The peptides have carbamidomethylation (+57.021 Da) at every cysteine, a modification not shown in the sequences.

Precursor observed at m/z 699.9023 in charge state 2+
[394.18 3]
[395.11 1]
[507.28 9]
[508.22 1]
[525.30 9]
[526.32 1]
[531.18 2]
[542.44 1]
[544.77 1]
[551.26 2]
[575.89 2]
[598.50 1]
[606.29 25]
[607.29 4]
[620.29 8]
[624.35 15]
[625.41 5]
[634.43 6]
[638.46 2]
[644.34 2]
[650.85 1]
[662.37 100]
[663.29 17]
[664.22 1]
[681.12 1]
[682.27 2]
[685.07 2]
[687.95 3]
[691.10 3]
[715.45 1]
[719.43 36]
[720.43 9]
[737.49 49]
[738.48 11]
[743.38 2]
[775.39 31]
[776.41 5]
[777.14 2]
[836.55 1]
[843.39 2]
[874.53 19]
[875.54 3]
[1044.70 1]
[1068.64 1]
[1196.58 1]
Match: SVPAGIVIPSFQAL
Confidence in the match: very likely
Modified residues: none | Precursor mass error: -1.3 ppm | Explained intensity: 89% | Bonds covered: 4 of 13 | From protein: Apolipoprotein B-100 (APOB, P04114)
Identified fragments:
394.18	b5-H2O
395.11	b5-H2O isotope
507.28	b6-H2O
508.22	b6-H2O isotope
525.30	b6
526.32	b6 isotope
606.29	b7-H2O
607.29	b7-H2O isotope
624.35	b7
625.41	b7 isotope
662.37	y6
663.29	y6 isotope
691.10	p-H2O++
719.43	b8-H2O
720.43	b8-H2O isotope
737.49	b8
738.48	b8 isotope
775.39	y7
776.41	y7 isotope
874.53	y8
875.54	y8 isotope
1068.64	b11

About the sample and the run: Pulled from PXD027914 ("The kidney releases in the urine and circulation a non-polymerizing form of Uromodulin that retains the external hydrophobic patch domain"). The sample material stems from Homo sapiens. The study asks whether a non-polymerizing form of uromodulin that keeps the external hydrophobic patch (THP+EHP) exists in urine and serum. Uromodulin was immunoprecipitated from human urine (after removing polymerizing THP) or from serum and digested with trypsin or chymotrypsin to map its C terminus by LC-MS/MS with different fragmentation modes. Sample conditions: method: Orbitrap Fusion Lumos, chymotrypsin digest, CID. Proteins were proteolysed with chymotrypsin. Tandem mass spectra were obtained by CID. MS2 resolution: low (0.5 m/z tolerance).